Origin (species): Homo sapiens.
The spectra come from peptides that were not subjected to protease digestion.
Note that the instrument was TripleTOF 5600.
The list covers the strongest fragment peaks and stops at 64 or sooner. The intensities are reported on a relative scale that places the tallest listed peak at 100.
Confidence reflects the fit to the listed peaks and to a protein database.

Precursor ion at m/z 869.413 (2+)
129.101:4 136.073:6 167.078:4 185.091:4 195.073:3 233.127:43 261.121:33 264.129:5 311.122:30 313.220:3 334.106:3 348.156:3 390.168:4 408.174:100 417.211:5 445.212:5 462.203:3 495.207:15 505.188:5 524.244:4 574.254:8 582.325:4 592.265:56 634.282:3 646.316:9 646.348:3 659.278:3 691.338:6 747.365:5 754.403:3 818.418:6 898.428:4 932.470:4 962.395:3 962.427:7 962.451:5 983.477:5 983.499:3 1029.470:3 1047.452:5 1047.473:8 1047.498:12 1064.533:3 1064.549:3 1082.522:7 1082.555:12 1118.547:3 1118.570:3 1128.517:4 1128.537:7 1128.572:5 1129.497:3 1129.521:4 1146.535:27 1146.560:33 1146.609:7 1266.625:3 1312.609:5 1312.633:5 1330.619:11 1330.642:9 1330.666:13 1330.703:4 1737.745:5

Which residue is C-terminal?
Glutamate, written E.

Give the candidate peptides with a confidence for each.
1. IAKM(ox)DATANDVPSPYE: 99%

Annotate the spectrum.
136.073 immonium Y, 167.078 internal PS-H2O, 185.091 internal PS, 233.127 internal PY-CO, 261.121 internal PY, 311.122 y2, 313.220 b3, 334.106 internal M(ox)DA, 348.156 internal SPY, 390.168 y3-H2O, 408.174 y3, 445.212 internal PSPY, 462.203 internal AKM(ox)D, 495.207 y4, 524.244 b10^2+, 574.254 y5-H2O, 582.325 b6-CH4SO, 592.265 y5, 646.316 b6, 691.338 y6, 747.365 b7, 754.403 b8-CH4SO, 818.418 b8, 932.470 b9, 983.477 b10-CH4SO, 1029.470 b10-H2O, 1047.473 b10, 1082.555 b11-CH4SO, 1118.547 a11, 1128.537 b11-H2O, 1129.521 b11-NH3, 1146.535 b11, 1266.625 b13-CH4SO, 1312.609 b13-H2O, 1330.642 b13

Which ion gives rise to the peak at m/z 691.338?
m/z 691.338 represents y6, namely the last 6 residues (VPSPYE), charge 1+.

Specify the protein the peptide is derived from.
Protein disulfide-isomerase A3 (PDIA3, P30101), residues 431 to 446.

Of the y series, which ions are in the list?
y2, y3, y4, y5 and y6.